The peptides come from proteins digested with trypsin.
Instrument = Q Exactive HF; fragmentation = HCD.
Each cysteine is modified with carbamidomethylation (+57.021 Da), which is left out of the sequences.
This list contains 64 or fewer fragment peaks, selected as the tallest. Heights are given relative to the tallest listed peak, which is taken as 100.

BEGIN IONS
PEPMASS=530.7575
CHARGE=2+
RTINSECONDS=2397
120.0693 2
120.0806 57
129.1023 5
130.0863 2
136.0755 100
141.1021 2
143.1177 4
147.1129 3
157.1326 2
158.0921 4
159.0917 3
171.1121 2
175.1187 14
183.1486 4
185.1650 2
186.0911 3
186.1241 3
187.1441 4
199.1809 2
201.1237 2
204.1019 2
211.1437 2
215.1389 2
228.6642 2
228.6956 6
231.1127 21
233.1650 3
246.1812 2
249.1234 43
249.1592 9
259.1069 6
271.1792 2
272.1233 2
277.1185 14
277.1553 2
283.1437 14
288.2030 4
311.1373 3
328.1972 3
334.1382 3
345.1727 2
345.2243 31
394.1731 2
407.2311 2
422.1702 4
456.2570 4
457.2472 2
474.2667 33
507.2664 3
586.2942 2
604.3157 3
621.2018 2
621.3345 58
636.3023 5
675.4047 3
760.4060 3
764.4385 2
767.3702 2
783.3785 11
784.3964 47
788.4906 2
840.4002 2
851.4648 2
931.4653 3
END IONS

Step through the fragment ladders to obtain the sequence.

Neutral precursor mass: 1059.500 Da, from m/z 530.7575 at charge 2+.

The y ions, taken from the C-terminus, build up from water plus a proton (19.018):
y1 175.1187: +156.1009 = R
y2 288.2030: +113.0843 = L/I
y3 345.2243: +57.0213 = G
y4 474.2667: +129.0424 = E
y5 621.3345: +147.0678 = F
y6 784.3964: +163.0619 = Y
y7 931.4653: +147.0689 = F
From the last y ion up to MH+: 129.04 = E

Calculated mass 1059.503 Da; matched peptide EFYFEGIR. The mass differences alone cannot distinguish L from I.

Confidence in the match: firm
Peaks accounted for:
mz,ion
120.0806,imm. F
136.0755,imm. Y
143.1177,int(GI-CO)
158.0921,y1-NH3
171.1121,int(GI)
175.1187,y1
249.1234,a2
259.1069,b2-H2O
271.1792,y2-NH3
277.1185,b2
283.1437,int(FY-CO)
288.2030,y2
311.1373,int(FY)
328.1972,y3-NH3
334.1382,int(FEG)
345.2243,y3
422.1702,b3-H2O
456.2570,y4-H2O
474.2667,y4
621.3345,y5
767.3702,y6-NH3
784.3964,y6
931.4653,y7